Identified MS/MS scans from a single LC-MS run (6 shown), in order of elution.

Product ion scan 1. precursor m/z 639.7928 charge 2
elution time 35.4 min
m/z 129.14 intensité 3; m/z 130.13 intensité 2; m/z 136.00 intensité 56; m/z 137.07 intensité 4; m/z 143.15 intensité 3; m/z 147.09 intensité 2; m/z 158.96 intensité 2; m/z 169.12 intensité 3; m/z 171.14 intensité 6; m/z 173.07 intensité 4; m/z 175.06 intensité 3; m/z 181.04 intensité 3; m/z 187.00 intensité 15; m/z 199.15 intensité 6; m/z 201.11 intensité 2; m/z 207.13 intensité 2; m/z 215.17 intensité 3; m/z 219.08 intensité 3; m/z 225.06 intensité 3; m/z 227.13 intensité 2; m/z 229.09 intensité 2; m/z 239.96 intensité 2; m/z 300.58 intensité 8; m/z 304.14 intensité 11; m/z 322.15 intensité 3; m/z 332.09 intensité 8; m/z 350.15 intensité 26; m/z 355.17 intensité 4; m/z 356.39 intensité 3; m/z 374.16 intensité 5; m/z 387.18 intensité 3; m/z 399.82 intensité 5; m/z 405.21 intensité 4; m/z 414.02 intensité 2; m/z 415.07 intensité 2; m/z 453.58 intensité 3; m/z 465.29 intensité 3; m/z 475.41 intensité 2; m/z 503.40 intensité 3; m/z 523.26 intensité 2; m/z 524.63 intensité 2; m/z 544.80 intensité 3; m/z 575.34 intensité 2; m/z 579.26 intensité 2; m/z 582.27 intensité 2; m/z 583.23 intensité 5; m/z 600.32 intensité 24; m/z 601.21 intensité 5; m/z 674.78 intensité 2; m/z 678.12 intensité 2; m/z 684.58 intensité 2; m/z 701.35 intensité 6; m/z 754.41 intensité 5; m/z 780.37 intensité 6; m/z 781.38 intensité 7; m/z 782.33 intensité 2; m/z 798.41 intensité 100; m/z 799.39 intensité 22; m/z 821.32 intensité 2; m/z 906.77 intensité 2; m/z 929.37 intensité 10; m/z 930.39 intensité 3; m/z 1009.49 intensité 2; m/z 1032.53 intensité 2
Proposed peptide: EGYMPTPEQAR (confident, 99%)
PTMs: none
Cleavages seen: 7 of 10
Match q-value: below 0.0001
Peaks accounted for: y1 175.06, y3 374.16, y5 600.32, y5^2 300.58, y6 701.35, y7 798.41, y7^2 399.82, y8 929.37, y8^2 465.29, b2 187.00, b3 350.15, y2-NH3 229.09, y5-H2O 582.27, y5-NH3 583.23, y7-H2O 780.37, y7-NH3 781.38, b2-H2O 169.12, b3-H2O 332.09, a3 322.15, imm(Y) 136.00, y5 13C 601.21, y7-NH3 13C 782.33, y7 13C 799.39, y8 13C 930.39

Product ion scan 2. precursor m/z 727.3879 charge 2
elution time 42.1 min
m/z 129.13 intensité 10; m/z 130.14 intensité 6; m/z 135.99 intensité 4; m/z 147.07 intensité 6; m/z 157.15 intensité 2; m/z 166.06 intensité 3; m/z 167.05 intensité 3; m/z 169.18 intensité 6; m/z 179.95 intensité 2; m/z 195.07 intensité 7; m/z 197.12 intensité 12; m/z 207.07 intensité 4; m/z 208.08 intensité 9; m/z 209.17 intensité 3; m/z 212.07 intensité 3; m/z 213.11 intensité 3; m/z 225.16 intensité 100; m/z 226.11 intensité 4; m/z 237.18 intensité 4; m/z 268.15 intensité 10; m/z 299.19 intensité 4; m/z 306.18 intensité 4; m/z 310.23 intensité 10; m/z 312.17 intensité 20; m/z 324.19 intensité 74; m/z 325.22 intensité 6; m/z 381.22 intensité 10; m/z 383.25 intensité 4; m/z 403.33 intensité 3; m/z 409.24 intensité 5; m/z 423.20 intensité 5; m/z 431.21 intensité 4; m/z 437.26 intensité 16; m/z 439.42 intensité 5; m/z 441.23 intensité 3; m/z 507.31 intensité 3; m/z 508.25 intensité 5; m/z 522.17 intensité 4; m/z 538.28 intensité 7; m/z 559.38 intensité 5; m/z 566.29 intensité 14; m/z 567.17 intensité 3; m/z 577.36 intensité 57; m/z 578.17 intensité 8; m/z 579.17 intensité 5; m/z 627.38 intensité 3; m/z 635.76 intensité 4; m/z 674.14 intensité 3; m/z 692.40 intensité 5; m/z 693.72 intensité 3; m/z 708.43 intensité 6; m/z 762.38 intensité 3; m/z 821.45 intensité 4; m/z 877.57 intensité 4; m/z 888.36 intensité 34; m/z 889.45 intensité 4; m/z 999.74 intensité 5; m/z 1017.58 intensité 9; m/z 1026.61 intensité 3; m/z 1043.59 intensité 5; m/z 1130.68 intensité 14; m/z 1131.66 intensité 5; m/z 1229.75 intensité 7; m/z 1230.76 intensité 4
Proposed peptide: SHVLEPVDPVAYK (confident, 99%)
PTMs: none
Cleavages seen: 9 of 12
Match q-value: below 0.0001
Peaks accounted for: y1 147.07, y2 310.23, y3 381.22, y5 577.36, y6 692.40, y8 888.36, y9 1017.58, y10 1130.68, y11 1229.75, b2 225.16, b3 324.19, b4 437.26, b5 566.29, b7 762.38, b8 877.57, y1-H2O 129.13, y5-H2O 559.38, b2-H2O 207.07, b2-NH3 208.08, b3-H2O 306.18, a2 197.12, a4 409.24, a5 538.28, b5 13C 567.17, y5 13C 578.17, y8 13C 889.45, y10 13C 1131.66, y11 13C 1230.76

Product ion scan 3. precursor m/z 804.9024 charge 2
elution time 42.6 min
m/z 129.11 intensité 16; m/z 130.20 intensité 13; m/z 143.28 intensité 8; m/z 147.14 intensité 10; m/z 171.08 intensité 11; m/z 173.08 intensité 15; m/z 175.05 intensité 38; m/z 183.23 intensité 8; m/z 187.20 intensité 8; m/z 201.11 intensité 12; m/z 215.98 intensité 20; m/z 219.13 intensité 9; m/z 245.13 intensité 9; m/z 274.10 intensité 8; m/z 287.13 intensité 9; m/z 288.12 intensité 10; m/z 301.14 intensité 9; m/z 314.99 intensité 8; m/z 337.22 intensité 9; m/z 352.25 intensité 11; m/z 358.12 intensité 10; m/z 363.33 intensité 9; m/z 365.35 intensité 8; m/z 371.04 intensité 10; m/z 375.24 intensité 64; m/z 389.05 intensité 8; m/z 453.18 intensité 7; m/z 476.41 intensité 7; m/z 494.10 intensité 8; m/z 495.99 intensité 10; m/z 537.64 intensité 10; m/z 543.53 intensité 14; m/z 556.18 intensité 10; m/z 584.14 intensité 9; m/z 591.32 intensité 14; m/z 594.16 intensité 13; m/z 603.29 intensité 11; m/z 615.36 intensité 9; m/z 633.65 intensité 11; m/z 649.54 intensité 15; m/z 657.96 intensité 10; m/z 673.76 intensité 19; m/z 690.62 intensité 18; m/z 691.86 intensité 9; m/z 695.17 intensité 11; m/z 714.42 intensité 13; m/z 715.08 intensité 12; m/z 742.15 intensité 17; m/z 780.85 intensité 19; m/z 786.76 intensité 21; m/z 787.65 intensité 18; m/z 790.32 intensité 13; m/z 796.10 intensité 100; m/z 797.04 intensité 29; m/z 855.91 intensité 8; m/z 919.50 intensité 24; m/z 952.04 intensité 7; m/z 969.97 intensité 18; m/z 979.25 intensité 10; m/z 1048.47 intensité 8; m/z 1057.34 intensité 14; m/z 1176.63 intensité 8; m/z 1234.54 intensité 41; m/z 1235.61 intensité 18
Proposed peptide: QSFATIRDEADLSR (confident, 99%)
PTMs: none
Cleavages seen: 6 of 13
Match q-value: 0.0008
Peaks accounted for: y1 175.05, y3 375.24, b2 215.98, b3 363.33, b8 919.50, b9 1048.47, b11 1234.54, y2-NH3 245.13, y3-NH3 358.12, precursor-H2O^2 796.10, b11 13C 1235.61

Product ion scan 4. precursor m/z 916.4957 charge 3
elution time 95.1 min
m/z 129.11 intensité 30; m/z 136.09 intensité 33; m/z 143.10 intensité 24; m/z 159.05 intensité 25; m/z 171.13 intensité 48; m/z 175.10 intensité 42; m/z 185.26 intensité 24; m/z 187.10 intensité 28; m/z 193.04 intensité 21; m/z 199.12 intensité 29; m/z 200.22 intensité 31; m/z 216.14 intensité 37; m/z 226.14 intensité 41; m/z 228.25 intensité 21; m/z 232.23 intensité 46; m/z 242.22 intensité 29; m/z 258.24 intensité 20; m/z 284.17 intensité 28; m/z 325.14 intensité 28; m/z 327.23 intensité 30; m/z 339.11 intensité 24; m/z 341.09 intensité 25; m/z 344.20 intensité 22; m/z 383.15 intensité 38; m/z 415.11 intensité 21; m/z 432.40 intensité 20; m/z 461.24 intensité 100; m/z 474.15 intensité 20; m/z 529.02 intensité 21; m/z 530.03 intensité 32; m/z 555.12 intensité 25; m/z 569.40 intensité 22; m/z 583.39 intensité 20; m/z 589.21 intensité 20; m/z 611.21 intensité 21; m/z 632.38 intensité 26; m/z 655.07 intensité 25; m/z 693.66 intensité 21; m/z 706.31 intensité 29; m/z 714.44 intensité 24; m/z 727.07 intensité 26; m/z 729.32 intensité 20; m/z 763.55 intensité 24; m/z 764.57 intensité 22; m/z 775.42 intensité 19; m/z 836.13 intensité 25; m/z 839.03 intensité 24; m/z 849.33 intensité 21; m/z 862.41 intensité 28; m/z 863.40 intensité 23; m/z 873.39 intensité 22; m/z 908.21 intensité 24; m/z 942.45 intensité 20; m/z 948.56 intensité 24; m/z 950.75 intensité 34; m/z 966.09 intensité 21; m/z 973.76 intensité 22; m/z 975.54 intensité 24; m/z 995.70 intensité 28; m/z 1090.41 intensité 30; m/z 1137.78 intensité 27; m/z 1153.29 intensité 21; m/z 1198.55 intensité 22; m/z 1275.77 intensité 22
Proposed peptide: VVSAYQSLPIGDPSAEGTLVGPLIHAR (fairly confident, 90%)
PTMs: none
Cleavages seen: 7 of 26
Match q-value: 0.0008
Peaks accounted for: y1 175.10, y3 383.15, y6 706.31, y8 862.41, y9 975.54, y19^2 950.75, b2 199.12, b4-H2O 339.11, a2 171.13, imm(Y) 136.09

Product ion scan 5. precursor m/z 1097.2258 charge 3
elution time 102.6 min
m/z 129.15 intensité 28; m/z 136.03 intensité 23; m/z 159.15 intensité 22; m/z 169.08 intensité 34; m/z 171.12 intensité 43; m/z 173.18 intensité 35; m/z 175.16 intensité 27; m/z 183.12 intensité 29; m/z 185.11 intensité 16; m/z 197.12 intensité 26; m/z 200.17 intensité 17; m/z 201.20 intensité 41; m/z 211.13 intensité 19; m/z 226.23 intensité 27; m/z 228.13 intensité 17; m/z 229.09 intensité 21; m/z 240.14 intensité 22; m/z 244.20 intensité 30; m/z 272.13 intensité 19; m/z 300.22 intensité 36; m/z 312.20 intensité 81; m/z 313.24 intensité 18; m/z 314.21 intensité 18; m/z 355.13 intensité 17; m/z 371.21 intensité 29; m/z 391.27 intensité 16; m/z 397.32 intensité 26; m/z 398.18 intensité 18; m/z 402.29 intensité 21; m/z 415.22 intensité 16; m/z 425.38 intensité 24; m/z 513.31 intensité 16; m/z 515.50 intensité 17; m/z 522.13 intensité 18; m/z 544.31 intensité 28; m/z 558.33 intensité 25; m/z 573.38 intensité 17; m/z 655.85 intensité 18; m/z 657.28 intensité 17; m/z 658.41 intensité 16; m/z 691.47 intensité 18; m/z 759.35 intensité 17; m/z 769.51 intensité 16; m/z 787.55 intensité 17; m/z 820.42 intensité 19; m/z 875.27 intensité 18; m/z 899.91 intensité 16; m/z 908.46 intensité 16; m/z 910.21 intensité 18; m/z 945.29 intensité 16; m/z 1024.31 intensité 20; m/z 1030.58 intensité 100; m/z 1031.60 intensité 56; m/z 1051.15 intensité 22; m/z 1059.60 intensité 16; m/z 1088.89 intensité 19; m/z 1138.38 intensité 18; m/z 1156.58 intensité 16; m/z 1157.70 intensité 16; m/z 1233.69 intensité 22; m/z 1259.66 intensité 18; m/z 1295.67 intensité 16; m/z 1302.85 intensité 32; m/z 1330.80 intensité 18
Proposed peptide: VAEATSGAEYHLNYLSEPVDIPIYIAASAPK (fairly confident, 90%)
PTMs: none
Cleavages seen: 10 of 30
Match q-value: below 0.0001
Peaks accounted for: y2 244.20, y4 402.29, y6 544.31, y7 657.28, y8 820.42, y10 1030.58, y21^2 1156.58, b2 171.12, b3 300.22, b4 371.21, y1-H2O 129.15, a3 272.13, imm(Y) 136.03, y10 13C 1031.60

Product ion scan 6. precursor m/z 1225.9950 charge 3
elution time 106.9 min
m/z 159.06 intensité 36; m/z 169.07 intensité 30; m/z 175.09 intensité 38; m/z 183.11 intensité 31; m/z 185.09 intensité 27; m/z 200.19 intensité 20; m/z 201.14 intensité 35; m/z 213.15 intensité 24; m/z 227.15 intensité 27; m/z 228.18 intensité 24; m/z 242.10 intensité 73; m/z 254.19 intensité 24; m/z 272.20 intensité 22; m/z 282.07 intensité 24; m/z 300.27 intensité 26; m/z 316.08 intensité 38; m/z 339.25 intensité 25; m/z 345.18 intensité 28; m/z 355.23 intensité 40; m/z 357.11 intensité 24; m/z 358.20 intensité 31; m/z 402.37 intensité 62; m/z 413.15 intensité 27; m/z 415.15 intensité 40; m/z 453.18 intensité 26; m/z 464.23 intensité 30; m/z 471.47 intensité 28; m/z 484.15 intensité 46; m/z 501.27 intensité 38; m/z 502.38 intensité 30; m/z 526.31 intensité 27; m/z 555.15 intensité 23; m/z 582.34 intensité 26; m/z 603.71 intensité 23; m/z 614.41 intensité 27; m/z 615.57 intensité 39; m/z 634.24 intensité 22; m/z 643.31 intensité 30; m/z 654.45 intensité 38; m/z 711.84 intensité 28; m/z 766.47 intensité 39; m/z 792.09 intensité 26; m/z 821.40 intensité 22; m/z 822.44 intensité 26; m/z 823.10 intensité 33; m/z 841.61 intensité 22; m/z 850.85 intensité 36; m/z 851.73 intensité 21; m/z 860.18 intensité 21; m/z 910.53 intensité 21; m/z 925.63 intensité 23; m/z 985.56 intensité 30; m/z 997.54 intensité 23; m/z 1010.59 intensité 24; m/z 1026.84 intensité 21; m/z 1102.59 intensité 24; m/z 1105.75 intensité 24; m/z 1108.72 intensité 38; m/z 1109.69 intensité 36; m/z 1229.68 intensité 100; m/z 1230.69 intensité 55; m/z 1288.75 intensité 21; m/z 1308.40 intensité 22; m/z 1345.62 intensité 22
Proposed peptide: GALLQVALGERPSLEQVLTGPSDDPFGSLNLVGGLR (fairly confident, 90%)
PTMs: none
Cleavages seen: 14 of 35
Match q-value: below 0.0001
Peaks accounted for: y1 175.09, y3 345.18, y4 402.37, y5 501.27, y6 614.41, y8 841.61, y10 985.56, y12 1229.68, y12^2 615.57, y16^2 822.44, b3 242.10, b4 355.23, b6 582.34, b8 766.47, b11 1108.72, y9-H2O 910.53, y12 13C 1230.69

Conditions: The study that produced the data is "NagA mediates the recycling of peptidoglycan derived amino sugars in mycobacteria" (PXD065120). Source species: Mycolicibacterium smegmatis. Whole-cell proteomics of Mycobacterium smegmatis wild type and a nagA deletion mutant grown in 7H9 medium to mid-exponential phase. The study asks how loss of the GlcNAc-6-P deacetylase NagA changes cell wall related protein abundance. Conditions of this sample: material: whole cells; medium: Middlebrook 7H9; time: mid-exponential phase (OD600 0.8); genotype: nagA deletion mutant. The protein sample was treated with trypsin for digestion. The measurements were made on Orbitrap Fusion. MS2 resolution: low (0.5 m/z tolerance).